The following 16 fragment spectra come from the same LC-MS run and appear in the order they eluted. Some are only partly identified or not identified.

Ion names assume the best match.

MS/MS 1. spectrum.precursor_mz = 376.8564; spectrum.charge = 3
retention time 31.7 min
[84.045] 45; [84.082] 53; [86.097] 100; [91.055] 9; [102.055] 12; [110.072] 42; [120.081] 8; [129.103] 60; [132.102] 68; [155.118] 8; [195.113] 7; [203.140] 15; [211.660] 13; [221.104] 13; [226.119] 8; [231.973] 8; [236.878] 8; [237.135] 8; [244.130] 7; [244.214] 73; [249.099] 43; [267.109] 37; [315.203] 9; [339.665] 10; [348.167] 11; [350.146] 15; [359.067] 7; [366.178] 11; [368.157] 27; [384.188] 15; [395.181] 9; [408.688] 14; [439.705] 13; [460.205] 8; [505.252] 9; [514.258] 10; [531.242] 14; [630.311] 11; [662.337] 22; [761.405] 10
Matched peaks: 132.102 (y(1) +L) | 203.140 (y(2) +A) | 662.337 (y(6)) | 761.405 (y(7) +V) | 514.258 (y(9)++ +EH) | 368.157 (b(3) +TEH) | 505.252 (y(9)-H2O++) | 350.146 (b(3)-H2O) | 348.167 (EHV-H2O internal) | 366.178 (EHV internal) | 460.205 (SDKE internal) | 84.045 (immonium E-H2O) | 84.082 (immonium K-NH3) | 86.097 (immonium L/I) | 102.055 (immonium E) | 110.072 (immonium H)
Putative IDs:
- TEHVSDKEAL [0.99]
Modifications: none
Calculated mass: 1127.5459 Da
From protein: Integral membrane protein 2C (ITM2C, Q9NQX7)

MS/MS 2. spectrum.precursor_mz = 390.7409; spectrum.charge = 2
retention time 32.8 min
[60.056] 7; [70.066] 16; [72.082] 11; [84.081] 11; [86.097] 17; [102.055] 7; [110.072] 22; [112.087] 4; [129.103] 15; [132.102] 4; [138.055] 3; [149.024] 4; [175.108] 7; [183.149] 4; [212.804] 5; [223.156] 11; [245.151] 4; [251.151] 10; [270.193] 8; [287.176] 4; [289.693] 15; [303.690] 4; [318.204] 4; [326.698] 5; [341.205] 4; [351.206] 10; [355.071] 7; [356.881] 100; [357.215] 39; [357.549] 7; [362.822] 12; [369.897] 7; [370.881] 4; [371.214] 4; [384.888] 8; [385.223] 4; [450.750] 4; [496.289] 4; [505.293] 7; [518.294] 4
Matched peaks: 175.108 (y(2) +GV) | 251.151 (b(2) +HL) | 303.690 (b(6)++) | 245.151 (b(5)-H2O++) | 223.156 (a(2)) | 72.082 (immonium V) | 84.081 (immonium K-NH3) | 86.097 (immonium L/I) | 110.072 (immonium H)
Putative IDs:
- HLGKAVGV [0.60]

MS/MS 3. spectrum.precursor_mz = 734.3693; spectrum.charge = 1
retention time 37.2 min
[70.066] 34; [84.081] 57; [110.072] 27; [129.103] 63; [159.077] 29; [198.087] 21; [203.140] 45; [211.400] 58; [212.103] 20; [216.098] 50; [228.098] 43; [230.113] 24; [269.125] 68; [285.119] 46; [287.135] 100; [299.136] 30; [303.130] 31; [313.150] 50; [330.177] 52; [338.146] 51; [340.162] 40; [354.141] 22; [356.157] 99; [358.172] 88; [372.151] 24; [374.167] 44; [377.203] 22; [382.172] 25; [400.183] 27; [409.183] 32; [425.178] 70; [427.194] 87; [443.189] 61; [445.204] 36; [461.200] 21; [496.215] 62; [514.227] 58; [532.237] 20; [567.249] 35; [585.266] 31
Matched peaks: 203.140 (y(2) +AL) | 377.203 (y(4) +SS) | 230.113 (b(3) +AAS) | 287.135 (b(4) +G) | 358.172 (b(5) +A) | 445.204 (b(6) +S) | 532.237 (b(7) +S) | 269.125 (b(4)-H2O) | 340.162 (b(5)-H2O) | 427.194 (b(6)-H2O) | 514.227 (b(7)-H2O) | 585.266 (b(8)-H2O) | 330.177 (a(5)) | 198.087 (ASG-H2O internal) | 216.098 (ASG internal) | 303.130 (SGAS internal)
Putative IDs:
- AASGASSAL [0.95]
Modifications: none
Calculated mass: 733.3606 Da
From protein: Regulator of microtubule dynamics protein 3 (RMDN3, Q96TC7)

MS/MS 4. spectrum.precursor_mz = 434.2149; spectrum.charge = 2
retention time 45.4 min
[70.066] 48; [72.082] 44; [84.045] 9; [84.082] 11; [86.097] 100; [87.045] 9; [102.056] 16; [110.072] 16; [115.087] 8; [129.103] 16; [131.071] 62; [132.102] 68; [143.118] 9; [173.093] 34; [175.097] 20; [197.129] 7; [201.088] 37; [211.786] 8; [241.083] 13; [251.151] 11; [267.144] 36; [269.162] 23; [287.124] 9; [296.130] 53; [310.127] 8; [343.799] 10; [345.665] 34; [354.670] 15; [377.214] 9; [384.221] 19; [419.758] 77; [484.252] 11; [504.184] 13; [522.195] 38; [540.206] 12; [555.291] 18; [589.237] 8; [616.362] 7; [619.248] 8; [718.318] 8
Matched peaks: 132.102 (y(1) +L) | 540.206 (b(5)) | 241.083 (b(2)-H2O) | 522.195 (b(5)-H2O) | 619.248 (b(6)-H2O) | 310.127 (b(6)-H2O++) | 718.318 (b(7)-H2O) | 102.056 (a(1)) | 70.066 (immonium P) | 72.082 (immonium V) | 84.045 (immonium E-H2O) | 86.097 (immonium L/I) | 110.072 (immonium H)
Putative IDs:
- EEGHSPVL [0.90]
Modifications: none
Calculated mass: 866.4134 Da
From protein: Mediator of DNA damage checkpoint protein 1 (MDC1, Q14676)

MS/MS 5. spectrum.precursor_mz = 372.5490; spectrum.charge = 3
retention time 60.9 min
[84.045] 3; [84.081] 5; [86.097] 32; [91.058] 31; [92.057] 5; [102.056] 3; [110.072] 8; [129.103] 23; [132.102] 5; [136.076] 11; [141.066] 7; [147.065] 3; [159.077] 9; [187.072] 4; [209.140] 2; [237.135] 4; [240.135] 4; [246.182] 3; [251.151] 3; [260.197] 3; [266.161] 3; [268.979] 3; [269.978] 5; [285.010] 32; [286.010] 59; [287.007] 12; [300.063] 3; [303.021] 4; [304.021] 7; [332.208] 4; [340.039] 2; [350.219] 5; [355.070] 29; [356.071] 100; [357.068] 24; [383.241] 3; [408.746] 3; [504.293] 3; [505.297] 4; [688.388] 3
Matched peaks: 132.102 (y(1) +L) | 260.197 (y(2) +K) | 688.388 (y(6)) | 408.746 (y(7)++ +K) | 187.072 (b(2) +GE) | 159.077 (a(2)) | 84.045 (immonium E-H2O) | 84.081 (immonium K-NH3) | 86.097 (immonium L/I) | 102.056 (immonium E)
Putative IDs:
- GELKGELEKL [0.90]
Modifications: none
Calculated mass: 1114.6234 Da
From protein: Protein MROH8 (MROH8, Q9H579)

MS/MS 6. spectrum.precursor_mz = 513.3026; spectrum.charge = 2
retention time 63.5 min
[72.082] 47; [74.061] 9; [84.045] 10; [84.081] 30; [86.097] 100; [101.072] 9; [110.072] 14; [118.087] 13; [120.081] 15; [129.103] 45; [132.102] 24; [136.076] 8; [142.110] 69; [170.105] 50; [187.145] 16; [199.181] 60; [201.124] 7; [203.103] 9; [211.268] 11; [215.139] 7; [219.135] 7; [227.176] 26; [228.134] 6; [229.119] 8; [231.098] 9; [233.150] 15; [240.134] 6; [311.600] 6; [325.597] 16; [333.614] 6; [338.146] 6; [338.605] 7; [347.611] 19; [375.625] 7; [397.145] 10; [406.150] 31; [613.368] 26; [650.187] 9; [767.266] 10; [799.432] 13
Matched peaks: 132.102 (y(1) +I) | 613.368 (y(5)) | 799.432 (y(7) +AD) | 227.176 (b(2) +LL) | 199.181 (a(2)) | 84.045 (immonium Q-NH3) | 84.081 (immonium K-NH3) | 86.097 (immonium L/I) | 101.072 (immonium Q)
Putative IDs:
- LLADPQQKI [0.90]
Modifications: none
Calculated mass: 1024.5917 Da
From protein: Nucleolar protein 11 (NOL11, Q9H8H0)

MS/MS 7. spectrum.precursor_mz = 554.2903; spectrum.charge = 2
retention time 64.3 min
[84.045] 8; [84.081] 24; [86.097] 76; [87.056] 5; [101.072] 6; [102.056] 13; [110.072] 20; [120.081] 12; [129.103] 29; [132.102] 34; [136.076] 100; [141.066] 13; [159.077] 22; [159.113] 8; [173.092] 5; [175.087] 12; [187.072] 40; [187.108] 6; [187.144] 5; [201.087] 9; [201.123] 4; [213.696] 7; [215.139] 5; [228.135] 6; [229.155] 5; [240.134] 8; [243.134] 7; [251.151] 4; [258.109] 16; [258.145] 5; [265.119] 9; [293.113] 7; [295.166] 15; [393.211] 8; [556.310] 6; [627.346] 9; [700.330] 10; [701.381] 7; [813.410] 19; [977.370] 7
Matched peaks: 132.102 (y(1) +L) | 295.166 (y(2) +Y) | 187.072 (b(2) +GE) | 258.109 (b(3) +A) | 700.330 (b(7)) | 813.410 (b(8) +L) | 159.077 (a(2)) | 173.092 (EA-CO internal) | 201.087 (EA internal) | 228.135 (NL internal) | 240.134 (EK-H2O internal) | 258.145 (EK internal) | 84.045 (immonium E-H2O) | 84.081 (immonium K-NH3) | 86.097 (immonium L/I) | 87.056 (immonium N) | 102.056 (immonium E) | 136.076 (immonium Y)
Putative IDs:
- GEAAEKNLYL [0.80]
- TLENQNLYL [0.20]

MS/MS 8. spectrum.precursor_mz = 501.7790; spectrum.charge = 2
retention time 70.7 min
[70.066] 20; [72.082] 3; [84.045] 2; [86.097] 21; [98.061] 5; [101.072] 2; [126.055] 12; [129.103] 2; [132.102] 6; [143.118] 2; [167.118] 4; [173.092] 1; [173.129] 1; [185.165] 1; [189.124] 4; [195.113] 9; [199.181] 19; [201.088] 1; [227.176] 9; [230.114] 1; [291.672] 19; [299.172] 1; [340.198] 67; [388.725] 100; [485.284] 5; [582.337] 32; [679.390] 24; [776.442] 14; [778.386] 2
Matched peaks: 132.102 (y(1) +L) | 189.124 (y(2) +G) | 227.176 (b(2) +IL) | 299.172 (y(3)-H2O) | 199.181 (a(2)) | 84.045 (immonium E-H2O) | 86.097 (immonium L/I) | 101.072 (immonium Q)
Putative IDs:
- ILTETQQGL [0.90]
Modifications: none
Calculated mass: 1001.5393 Da
From protein: Ankyrin repeat domain-containing protein 17 (ANKRD17, O75179)

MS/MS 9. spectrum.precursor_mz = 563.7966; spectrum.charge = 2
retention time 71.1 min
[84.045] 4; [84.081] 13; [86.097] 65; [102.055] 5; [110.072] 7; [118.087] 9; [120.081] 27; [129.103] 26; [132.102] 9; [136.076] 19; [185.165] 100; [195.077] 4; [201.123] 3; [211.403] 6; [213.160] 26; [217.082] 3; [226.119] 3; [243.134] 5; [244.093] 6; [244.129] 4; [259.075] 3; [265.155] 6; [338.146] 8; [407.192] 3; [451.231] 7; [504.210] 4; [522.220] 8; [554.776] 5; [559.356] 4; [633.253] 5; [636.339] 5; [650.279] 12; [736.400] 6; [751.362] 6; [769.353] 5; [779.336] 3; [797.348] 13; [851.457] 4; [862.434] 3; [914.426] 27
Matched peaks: 118.087 (y(1) +V) | 265.155 (y(2) +F) | 636.339 (y(5) +KDQ) | 751.362 (y(6) +D) | 914.426 (y(7) +Y) | 213.160 (b(2) +VI) | 862.434 (b(7)) | 185.165 (a(2)) | 244.093 (DQ internal) | 244.129 (DK internal) | 407.192 (YDK internal) | 522.220 (YDKD internal) | 84.045 (immonium Q-NH3) | 84.081 (immonium K-NH3) | 86.097 (immonium L/I) | 120.081 (immonium F) | 136.076 (immonium Y)
Putative IDs:
- VIYDKDQFV [0.90]
Modifications: none
Calculated mass: 1125.5706 Da
From protein: Diphthamide biosynthesis protein 3 (DPH3, Q96FX2)

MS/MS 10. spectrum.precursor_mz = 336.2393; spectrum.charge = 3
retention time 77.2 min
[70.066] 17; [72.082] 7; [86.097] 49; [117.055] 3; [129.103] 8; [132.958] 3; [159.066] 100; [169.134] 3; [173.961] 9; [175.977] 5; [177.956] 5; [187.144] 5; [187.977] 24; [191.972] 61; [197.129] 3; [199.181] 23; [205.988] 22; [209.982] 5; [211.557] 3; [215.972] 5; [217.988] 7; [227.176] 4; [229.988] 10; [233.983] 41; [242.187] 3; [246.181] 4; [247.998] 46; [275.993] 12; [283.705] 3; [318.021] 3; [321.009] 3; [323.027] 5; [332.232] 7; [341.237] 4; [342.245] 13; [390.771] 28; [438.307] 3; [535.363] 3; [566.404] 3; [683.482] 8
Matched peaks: 246.181 (y(2) +KV) | 683.482 (y(6)) | 342.245 (y(6)++) | 390.771 (y(7)++ +P) | 227.176 (b(2) +LL) | 199.181 (a(2)) | 438.307 (PVLK internal) | 535.363 (PPVLK internal) | 566.404 (PVLKK internal) | 70.066 (immonium P) | 72.082 (immonium V) | 86.097 (immonium L/I)
Putative IDs:
- LLPPVLKKV [0.90]
Modifications: none
Calculated mass: 1005.6950 Da
From protein: F-actin-uncapping protein LRRC16A (CARMIL1, Q5VZK9)

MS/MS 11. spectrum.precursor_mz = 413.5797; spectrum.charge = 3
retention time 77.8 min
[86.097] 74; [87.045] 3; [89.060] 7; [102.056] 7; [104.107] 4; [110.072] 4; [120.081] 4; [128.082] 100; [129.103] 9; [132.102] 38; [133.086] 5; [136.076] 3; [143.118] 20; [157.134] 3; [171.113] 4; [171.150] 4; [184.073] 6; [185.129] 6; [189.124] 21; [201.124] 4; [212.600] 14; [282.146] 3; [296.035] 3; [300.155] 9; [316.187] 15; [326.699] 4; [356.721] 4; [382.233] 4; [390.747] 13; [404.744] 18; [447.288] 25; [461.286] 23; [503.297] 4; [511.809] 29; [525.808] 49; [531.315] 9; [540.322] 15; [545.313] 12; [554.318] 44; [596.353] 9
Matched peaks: 132.102 (y(1) +L) | 189.124 (y(2) +G) | 326.699 (b(5)++) | 404.744 (b(7)++ +GV) | 461.286 (b(8)++ +L) | 525.808 (b(9)++ +E) | 554.318 (b(10)++ +G) | 171.113 (y(2)-H2O) | 300.155 (y(3)-H2O) | 545.313 (b(10)-H2O++) | 86.097 (immonium L/I) | 102.056 (immonium E)
Putative IDs:
- RELPRGVLEGL [0.99]
Modifications: none
Calculated mass: 1237.7143 Da
From protein: Suppressor APC domain-containing protein 2 (SAPCD2, Q86UD0)

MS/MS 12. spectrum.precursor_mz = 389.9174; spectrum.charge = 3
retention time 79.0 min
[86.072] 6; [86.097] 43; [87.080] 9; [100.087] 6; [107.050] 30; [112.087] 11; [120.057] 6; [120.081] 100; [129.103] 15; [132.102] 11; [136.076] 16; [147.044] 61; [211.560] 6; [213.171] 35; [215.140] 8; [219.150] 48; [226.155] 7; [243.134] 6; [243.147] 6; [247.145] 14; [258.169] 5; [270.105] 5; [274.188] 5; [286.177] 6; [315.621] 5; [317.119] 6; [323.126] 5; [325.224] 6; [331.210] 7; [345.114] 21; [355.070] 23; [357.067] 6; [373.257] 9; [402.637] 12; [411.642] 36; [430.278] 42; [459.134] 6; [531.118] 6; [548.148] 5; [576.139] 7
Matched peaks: 132.102 (y(1) +L) | 243.134 (b(2) +LE) | 215.140 (a(2)) | 86.097 (immonium L/I)
Putative IDs:
- LEEKVPKVIL [0.60]

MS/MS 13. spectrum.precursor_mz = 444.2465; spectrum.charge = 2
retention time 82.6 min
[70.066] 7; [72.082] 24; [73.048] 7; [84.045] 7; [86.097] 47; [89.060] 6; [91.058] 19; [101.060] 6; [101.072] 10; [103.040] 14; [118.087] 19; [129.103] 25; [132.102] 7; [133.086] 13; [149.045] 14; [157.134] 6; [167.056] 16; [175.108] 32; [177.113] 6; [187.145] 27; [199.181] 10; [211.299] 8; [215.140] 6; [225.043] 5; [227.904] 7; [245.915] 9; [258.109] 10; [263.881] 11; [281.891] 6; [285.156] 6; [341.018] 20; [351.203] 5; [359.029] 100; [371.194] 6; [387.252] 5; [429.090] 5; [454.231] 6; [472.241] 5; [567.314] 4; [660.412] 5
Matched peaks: 118.087 (y(1) +V) | 175.108 (y(2) +G) | 215.140 (b(2) +TL) | 472.241 (b(5) +GEA) | 285.156 (y(3)-H2O) | 454.231 (b(5)-H2O) | 567.314 (b(6)-H2O) | 187.145 (a(2)) | 258.109 (GEA internal) | 371.194 (LGEA internal) | 72.082 (immonium V) | 84.045 (immonium E-H2O) | 86.097 (immonium L/I) | 101.072 (immonium Q)
Putative IDs:
- TLGEALQGV [0.98]
Modifications: none
Calculated mass: 886.4760 Da
From protein: Transmembrane 9 superfamily member 3 (TM9SF3, Q9HD45)

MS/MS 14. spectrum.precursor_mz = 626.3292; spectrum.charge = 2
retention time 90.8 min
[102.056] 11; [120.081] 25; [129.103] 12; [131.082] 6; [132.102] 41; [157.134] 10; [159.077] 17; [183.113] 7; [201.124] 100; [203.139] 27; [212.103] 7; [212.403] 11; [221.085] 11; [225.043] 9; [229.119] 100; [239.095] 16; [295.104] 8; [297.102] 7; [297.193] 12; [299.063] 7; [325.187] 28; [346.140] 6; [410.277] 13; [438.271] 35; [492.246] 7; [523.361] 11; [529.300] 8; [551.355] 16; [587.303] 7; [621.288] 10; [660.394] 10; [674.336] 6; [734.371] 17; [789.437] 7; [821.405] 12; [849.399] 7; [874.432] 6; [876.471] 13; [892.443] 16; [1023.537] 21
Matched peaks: 132.102 (y(1) +L) | 203.139 (y(2) +A) | 660.394 (y(6)) | 789.437 (y(7) +E) | 876.471 (y(8) +S) | 1023.537 (y(9) +F) | 229.119 (b(2) +VE) | 849.399 (b(7)) | 201.124 (a(2)) | 821.405 (a(7)) | 131.082 (SA-CO internal) | 159.077 (SA internal) | 492.246 (FSEK internal) | 102.056 (immonium E) | 120.081 (immonium F)
Putative IDs:
- VEFSEKELSAL [0.99]
Modifications: none
Calculated mass: 1250.6394 Da
From protein: Protein SGT1 homolog (SUGT1, Q9Y2Z0)

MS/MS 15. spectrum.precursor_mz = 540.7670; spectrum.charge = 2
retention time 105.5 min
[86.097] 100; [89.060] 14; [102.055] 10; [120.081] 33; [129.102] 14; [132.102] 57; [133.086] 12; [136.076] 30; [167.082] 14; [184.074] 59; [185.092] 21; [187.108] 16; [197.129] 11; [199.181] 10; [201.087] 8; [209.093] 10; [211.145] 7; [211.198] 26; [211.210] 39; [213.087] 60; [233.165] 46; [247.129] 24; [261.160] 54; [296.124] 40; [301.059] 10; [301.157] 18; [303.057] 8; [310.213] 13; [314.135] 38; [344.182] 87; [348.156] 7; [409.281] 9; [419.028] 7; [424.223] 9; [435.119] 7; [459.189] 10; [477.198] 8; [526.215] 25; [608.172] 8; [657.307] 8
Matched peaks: 132.102 (y(1) +L) | 247.129 (y(2) +D) | 344.182 (y(3) +P) | 657.307 (y(6) +PSE) | 261.160 (b(2) +FL) | 424.223 (b(3) +Y) | 233.165 (a(2)) | 167.082 (PS-H2O internal) | 185.092 (PS internal) | 213.087 (PD internal) | 296.124 (PSE-H2O internal) | 314.135 (PSE internal) | 348.156 (YPS internal) | 477.198 (YPSE internal) | 526.215 (PSEPD internal) | 86.097 (immonium L/I) | 102.055 (immonium E) | 120.081 (immonium F) | 136.076 (immonium Y)
Putative IDs:
- FLYPSEPDL [0.99]
Modifications: none
Calculated mass: 1079.5175 Da
From protein: Coiled-coil domain-containing protein 22 (CCDC22, O60826)

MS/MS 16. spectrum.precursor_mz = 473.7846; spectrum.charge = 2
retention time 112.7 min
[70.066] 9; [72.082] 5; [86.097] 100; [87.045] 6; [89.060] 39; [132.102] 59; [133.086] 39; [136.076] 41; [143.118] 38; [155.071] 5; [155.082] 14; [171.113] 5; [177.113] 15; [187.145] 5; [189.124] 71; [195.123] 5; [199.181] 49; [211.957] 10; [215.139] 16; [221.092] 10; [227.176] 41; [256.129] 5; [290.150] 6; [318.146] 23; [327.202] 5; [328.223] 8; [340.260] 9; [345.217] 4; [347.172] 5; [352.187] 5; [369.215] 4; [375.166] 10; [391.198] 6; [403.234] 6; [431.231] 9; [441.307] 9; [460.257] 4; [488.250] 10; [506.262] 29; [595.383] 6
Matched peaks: 132.102 (y(1) +L) | 189.124 (y(2) +G) | 352.187 (y(3) +Y) | 506.262 (y(5) +PG) | 227.176 (b(2) +II) | 340.260 (b(3) +I) | 441.307 (b(4) +T) | 595.383 (b(6) +PG) | 171.113 (y(2)-H2O) | 391.198 (y(4)-H2O) | 199.181 (a(2)) | 155.082 (PG internal) | 187.145 (IT-CO internal) | 215.139 (IT internal) | 221.092 (GY internal) | 256.129 (TPG internal) | 318.146 (PGY internal) | 328.223 (IIT internal) | 369.215 (ITPG internal) | 375.166 (PGYG internal) | 70.066 (immonium P) | 86.097 (immonium L/I) | 136.076 (immonium Y)
Putative IDs:
- IIITPGYGL [0.99]
Modifications: none
Calculated mass: 945.5535 Da
From protein: NAD(P) transhydrogenase, mitochondrial (NNT, Q13423)

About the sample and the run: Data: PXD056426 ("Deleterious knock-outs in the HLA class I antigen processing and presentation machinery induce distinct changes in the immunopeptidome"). The origin of the sample is Homo sapiens. The sample: strain: HAP1; material: cultured cells; extract: HLA class I immunopeptides (W6/32 immunoprecipitation). No protease was used to prepare these peptides. The instrument in this experiment was Q Exactive HF; ions were fragmented by HCD.